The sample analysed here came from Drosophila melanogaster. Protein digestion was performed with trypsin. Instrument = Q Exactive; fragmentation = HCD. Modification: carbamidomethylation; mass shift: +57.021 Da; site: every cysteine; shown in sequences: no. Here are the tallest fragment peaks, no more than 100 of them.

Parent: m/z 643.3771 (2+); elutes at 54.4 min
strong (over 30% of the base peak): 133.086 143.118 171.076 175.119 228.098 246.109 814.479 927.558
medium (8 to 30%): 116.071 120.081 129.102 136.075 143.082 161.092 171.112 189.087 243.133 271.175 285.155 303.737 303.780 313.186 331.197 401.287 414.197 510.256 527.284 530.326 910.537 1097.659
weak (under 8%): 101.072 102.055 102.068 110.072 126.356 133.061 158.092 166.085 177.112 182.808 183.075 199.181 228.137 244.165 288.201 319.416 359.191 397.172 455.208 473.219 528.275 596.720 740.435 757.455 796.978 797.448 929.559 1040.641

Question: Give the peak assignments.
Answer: {"175.119": "y1 +R", "288.201": "y2 +L", "401.287": "y3 +L", "530.326": "y4 +E", "757.455": "y6 +NL", "814.479": "y7 +G", "927.558": "y8 +I", "1040.641": "y9 +I", "1097.659": "y10 +G", "189.087": "b2 +ST", "246.109": "b3 +G", "359.191": "b4 +I", "158.092": "y1-NH3", "271.175": "y2-NH3", "740.435": "y6-NH3", "797.448": "y7-NH3", "910.537": "y8-NH3", "171.076": "b2-H2O", "228.098": "b3-H2O", "161.092": "a2", "331.197": "a4", "143.118": "int GI-CO", "171.112": "int GI", "243.133": "int LE", "285.155": "int IGN", "414.197": "int GNLE", "102.055": "immonium E"}

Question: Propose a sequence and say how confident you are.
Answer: STGIIGNLELLR
Confidence: very strong
Runners-up: none

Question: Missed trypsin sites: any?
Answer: No missed cleavages.

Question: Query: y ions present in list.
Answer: y1, y2, y3, y4, y6, y7, y8, y9 and y10.

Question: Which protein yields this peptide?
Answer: Neuroligin (Nlg2, Q6NR70), residues 945 to 956.